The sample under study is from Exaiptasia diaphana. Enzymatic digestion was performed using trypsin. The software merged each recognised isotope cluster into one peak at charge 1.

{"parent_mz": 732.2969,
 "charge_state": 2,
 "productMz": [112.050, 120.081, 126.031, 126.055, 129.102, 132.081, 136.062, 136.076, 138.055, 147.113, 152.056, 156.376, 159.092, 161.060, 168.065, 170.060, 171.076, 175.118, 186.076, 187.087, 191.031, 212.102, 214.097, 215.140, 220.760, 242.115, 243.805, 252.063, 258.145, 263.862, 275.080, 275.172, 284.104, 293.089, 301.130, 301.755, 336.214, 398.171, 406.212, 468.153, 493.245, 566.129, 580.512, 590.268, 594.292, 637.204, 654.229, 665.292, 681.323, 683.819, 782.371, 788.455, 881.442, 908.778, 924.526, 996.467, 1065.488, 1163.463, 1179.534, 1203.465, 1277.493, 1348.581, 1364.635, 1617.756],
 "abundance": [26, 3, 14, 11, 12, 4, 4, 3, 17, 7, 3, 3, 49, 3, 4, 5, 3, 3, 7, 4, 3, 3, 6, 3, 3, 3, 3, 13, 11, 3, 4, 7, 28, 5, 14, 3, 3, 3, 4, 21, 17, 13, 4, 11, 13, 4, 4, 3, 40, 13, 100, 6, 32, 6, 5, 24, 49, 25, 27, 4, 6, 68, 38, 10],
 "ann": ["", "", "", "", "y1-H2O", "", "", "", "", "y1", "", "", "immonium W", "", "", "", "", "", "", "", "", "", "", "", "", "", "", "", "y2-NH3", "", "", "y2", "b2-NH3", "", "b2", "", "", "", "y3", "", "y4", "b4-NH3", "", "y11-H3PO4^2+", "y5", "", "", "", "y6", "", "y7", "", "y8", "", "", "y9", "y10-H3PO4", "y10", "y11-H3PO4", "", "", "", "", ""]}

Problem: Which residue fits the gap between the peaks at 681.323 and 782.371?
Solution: Observed 101.048, residue mass 101.048, matched to threonine (T).

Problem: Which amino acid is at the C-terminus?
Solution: Lysine, i.e. K.

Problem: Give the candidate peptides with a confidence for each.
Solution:
* WNS(ph)DVTSTSMQK - almost certain, 99%

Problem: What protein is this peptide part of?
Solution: MAP kinase-activating death domain protein (A0A913YFT5), residues 1113 to 1124.

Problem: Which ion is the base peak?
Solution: The peak at m/z 782.371 belongs to y7, i.e. the last 7 residues (TSTSMQK), charge 1+.

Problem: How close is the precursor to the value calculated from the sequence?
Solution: Theoretical m/z = 732.2973, thus error = -0.5 ppm.

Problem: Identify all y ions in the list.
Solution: y1, y2, y3, y4, y5, y6, y7, y8, y9 and y10.